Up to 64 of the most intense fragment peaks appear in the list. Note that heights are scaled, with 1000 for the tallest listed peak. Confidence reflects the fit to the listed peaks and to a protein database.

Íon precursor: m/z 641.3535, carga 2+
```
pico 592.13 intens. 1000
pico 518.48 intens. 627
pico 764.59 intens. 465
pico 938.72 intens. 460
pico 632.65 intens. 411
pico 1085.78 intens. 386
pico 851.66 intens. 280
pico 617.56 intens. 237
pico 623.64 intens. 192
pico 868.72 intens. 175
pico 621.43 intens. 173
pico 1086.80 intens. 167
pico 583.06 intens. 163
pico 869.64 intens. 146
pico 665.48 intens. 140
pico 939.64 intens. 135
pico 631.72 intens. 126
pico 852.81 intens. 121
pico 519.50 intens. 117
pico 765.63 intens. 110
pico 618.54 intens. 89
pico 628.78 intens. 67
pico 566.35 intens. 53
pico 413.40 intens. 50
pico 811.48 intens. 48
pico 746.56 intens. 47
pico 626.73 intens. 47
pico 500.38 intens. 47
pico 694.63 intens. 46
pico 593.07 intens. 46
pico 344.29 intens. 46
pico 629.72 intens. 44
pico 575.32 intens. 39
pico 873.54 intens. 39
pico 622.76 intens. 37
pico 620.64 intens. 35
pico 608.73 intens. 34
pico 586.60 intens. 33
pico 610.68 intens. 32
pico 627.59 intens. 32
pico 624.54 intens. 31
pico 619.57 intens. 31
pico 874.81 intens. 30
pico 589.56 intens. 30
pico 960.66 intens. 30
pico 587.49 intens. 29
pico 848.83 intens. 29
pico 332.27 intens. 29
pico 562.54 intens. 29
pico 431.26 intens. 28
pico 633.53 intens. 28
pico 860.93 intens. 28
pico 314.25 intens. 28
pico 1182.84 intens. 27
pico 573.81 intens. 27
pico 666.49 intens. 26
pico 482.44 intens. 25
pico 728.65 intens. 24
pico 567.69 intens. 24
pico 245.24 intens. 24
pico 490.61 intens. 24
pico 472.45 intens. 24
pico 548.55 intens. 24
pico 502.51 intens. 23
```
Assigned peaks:
b3 344.29
b4-18 413.40
y4 or b5 518.48
y10-18^2+ 583.06
y10^2+ 592.13
y5 617.56
y5 iso1 618.54
precursor-18^2+ 632.65
b6 665.48
b6 iso1 666.49
y6 764.59
y6 iso1 765.63
y7 851.66
y7 iso1 852.81
y8 938.72
y8 iso1 939.64
b9 960.66
y9 1085.78
y9 iso1 1086.80
y10 1182.84
Top hit: VPFSSFVPVFR
P(correct): 99%
Modified residues: none | Calculated mass: 1280.6917 Da | Mass error: +0.5 ppm | Share of listed intensity explained: 69% | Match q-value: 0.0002 | Observed mass: 1280.692 Da | Order not shown by the fragments: V7-V9, F10-R11

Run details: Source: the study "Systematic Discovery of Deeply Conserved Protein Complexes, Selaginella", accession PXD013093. Taxonomy: Selaginella moellendorffii. Recorded for this sample: run type: fraction series; material: green tissue; extract: native protein extract, size exclusion chromatography; fraction: SEC fraction 04. Digestion enzyme: trypsin. Measured on Orbitrap Fusion Lumos. The fragment scans are low resolution (about ±0.5 m/z).